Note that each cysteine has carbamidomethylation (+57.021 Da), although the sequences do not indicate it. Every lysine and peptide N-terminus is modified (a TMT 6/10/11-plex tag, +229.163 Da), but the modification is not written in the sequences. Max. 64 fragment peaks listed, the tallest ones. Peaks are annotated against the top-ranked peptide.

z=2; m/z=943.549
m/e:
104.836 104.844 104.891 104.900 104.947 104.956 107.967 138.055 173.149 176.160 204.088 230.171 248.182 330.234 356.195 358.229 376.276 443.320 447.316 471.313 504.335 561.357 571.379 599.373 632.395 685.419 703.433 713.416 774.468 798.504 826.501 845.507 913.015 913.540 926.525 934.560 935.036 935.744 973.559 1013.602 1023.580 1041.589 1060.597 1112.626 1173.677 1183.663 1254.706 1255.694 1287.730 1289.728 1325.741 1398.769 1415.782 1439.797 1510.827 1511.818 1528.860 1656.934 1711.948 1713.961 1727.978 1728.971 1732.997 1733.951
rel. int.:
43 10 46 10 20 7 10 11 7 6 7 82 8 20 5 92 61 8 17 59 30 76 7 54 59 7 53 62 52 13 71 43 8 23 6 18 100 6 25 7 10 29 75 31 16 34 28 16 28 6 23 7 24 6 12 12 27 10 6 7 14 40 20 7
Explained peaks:
precursor-NH3++ 935.04
b1 358.23
cleaved tag 230.17
y4 561.36
y10 1060.60
b5 826.50
b4 713.42
y1 376.28
b2 471.31
y5 632.40
b3 599.37
y6 703.43
y7 774.47
y8 845.51
b9 1183.66
b8 1112.63
y3 504.34
b7 1041.59
y12 1287.73
b10 1254.71
y14 1528.86
y9 973.56
y13 1415.78
b6 913.54
b11 1325.74
a1 330.23
y2 447.32
y11 1173.68
a5 798.50
b14 isotope 1511.82
b14 1510.83
b7-H2O 1023.58
a2 443.32
y13-NH3 1398.77
a7 1013.60
a4 685.42
a3 571.38
b13 1439.80
LQN internal 356.20
Top candidate: QLQNISQAAAAGGAK 99%
PTMs: only the fixed ones; Elemental formula: C75[13C]8H142N22[15N]2O25; Explained intensity: 80%; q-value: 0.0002; Organism: Rattus norvegicus; Precursor neutral mass: 1885.083 Da; Stretches of unproven order: none

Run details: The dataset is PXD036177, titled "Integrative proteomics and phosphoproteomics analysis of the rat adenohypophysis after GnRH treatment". The sample is from Rattus norvegicus. Recorded for this sample: material: adenohypophysis; multiplexed conditions: negative control and GnRH (gonadorelin) treated. The proteins underwent trypsin digestion. Instrument: Q Exactive HF; fragmentation: HCD.